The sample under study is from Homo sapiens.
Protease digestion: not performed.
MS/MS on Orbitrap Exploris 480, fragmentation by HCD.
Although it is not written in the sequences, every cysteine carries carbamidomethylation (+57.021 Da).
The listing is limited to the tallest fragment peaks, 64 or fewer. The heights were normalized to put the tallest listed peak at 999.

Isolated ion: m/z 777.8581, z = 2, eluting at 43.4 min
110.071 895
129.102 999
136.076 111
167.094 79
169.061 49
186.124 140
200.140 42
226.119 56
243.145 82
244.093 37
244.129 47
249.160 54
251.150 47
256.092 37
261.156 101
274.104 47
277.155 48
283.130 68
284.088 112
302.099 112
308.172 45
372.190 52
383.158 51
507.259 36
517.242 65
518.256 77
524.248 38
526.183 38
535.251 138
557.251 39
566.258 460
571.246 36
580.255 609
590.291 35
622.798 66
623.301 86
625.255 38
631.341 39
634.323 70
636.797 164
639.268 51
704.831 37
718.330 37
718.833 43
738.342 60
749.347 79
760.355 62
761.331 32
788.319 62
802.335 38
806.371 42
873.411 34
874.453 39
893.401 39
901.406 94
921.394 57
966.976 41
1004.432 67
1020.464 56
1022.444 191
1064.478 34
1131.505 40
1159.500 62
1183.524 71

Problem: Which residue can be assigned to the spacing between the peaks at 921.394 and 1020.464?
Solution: The peaks are 99.070 apart, matching valine (V) with residue mass 99.068.

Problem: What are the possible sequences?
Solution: (ac)-SGGKYVDSEGHLYT
Posterior probability: 99%

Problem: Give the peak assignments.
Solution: imm. H (110.071) | imm. Y (136.076) | b2-H2O (169.061) | internal-GK (186.124) | internal-GGK (243.145) | b3 (244.093) | internal-LY-CO (249.160) | internal-HL (251.150) | internal-SEG-H2O (256.092) | internal-SEG (274.104) | internal-LY (277.155) | y2 (283.130) | internal-GHL (308.172) | b4 (372.190) | a5 (507.259) | b5-H2O (517.242) | b5 (535.251) | b11-H2O^2+ (571.246) | b11^2+ (580.255) | y5 (590.291) | b6 (634.323) | b12^2+ (636.797) | y13-NH3^2+ (704.831) | b13^2+ (718.330) | b13^2+ M+1 (718.833) | b7 (749.347) | y7 (806.371) | y8 (921.394) | b10-H2O (1004.432) | y9 (1020.464) | b10 (1022.444) | a11 (1131.505) | b11 (1159.500) | y10 (1183.524)

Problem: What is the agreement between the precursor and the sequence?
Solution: We calculate m/z 777.8572, so the error is +1.2 ppm.

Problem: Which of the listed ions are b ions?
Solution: b3, b4, b5, b6, b7, b10, b11, b12 and b13.

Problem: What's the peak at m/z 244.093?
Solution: For m/z 244.093, the assignment is b3: the first 3 residues (SGG), charge 1+.